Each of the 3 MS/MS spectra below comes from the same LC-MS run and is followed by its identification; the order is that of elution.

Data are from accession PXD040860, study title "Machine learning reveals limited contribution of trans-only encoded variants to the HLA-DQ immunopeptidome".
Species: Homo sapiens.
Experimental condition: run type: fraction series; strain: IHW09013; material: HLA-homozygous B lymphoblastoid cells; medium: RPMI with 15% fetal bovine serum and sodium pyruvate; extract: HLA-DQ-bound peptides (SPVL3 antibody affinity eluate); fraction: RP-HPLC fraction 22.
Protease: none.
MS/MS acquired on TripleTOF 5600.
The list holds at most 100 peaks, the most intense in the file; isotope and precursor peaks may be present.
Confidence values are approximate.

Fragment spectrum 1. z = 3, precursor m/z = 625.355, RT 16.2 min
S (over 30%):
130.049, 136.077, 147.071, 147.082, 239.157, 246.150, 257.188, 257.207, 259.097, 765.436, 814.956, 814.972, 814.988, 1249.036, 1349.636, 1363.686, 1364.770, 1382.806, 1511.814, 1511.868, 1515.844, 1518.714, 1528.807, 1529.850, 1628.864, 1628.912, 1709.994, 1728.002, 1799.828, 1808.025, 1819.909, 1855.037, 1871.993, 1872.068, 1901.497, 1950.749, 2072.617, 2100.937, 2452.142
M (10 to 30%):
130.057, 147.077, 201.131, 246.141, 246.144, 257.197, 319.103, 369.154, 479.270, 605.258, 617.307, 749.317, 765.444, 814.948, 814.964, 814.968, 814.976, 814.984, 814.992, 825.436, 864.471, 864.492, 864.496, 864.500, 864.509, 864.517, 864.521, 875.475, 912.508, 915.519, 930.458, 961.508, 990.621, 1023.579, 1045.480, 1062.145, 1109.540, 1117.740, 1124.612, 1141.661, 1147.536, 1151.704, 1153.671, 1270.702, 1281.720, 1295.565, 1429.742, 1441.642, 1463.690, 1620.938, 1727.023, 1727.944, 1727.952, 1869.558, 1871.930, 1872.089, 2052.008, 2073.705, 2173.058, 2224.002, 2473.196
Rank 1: LQKKEIHLYQTFVVQ
Est. probability: 0.99
Modified residues: none
Molecular formula: C88H140N22O23
Matched intensity: 20%
Species: Homo sapiens
Peak labels: y1-NH3 130.049, imm Y 136.077, y1 147.077, y2 246.144, b12^2+ 765.436, b13^2+ 814.964, b14^2+ 864.496, b8 990.621, b9 1153.671, b10 1281.720, b11-H2O 1364.770, b11 1382.806, b12-H2O 1511.814, b12 1529.850, b13 1628.912, b14-H2O 1709.994, b14 1728.002

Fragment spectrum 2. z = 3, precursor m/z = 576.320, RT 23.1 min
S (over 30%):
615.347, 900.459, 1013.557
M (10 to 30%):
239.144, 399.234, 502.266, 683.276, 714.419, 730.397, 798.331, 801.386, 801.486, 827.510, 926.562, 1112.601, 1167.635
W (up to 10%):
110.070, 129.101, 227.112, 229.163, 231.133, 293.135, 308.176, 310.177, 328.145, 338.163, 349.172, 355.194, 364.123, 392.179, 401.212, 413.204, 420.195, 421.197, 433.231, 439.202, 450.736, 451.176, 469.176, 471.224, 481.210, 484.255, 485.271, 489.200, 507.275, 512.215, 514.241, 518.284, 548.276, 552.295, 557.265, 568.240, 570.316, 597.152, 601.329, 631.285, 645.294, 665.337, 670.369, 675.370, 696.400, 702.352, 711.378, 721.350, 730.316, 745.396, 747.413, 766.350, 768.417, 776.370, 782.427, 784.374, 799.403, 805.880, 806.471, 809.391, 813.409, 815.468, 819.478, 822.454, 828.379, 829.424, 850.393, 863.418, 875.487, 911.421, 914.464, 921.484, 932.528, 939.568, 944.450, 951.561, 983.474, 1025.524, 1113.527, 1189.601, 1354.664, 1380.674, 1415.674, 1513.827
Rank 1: KDNIQAMVIVPTREL
Est. probability: 0.90
Modified residues: none
Molecular formula: C75H131N21O23S
Matched intensity: 41%
Species: Homo sapiens
Peak labels: y5^2+ 308.176, b7-H2O^2+ 392.179, y3-H2O 399.234, b7^2+ 401.212, b8^2+ 450.736, int(DNIQ) 471.224, int(PTRE) 484.255, b9^2+ 507.275, y4 518.284, b10-NH3^2+ 548.276, parent-H2O^3+ 570.316, y5 615.347, b6 670.369, y6-H2O 696.400, y6 714.419, b7-NH3 784.374, b7 801.386, y7 827.510, b8 900.459, y8 926.562, b9 1013.557, b10 1112.601

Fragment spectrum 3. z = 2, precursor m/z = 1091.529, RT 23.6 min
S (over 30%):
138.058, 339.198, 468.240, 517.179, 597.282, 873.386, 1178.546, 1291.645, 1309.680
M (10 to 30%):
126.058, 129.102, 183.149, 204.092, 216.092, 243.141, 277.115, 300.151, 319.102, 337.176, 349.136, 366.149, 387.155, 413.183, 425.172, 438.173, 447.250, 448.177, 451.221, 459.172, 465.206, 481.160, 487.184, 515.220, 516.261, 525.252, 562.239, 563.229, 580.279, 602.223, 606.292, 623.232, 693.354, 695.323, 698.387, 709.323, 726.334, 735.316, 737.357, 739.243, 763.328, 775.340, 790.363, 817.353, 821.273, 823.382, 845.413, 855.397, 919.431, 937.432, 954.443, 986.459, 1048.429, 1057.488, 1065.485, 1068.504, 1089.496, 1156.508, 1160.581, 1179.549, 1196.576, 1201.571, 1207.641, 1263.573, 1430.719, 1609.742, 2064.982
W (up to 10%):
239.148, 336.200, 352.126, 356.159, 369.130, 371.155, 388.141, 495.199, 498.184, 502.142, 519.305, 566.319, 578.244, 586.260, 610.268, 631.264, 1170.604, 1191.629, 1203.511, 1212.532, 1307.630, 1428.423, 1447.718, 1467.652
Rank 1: QPKNEEDIEIIPIQEEEE
Est. probability: 0.90
Modified residues: none
Molecular formula: C93H148N22O38
Matched intensity: 39%
Species: Homo sapiens
Peak labels: b3-H2O 336.200, b3-NH3 337.176, int(PIQ) 339.198, y3-H2O 388.141, b4-NH3 451.221, b4 468.240, y4-H2O 517.179, b5-NH3 580.279, b5 597.282, b12-NH3^2+ 695.323, b6-NH3 709.323, b6 726.334, b7-H2O 823.382, y7-H2O 855.397, y7 873.386, b8-NH3 937.432, b8 954.443, y8 986.459, b9-H2O 1065.485, b10-H2O 1178.546, b10-H2O isotope 1179.549, b10 1196.576, b11-H2O 1291.645, b11 1309.680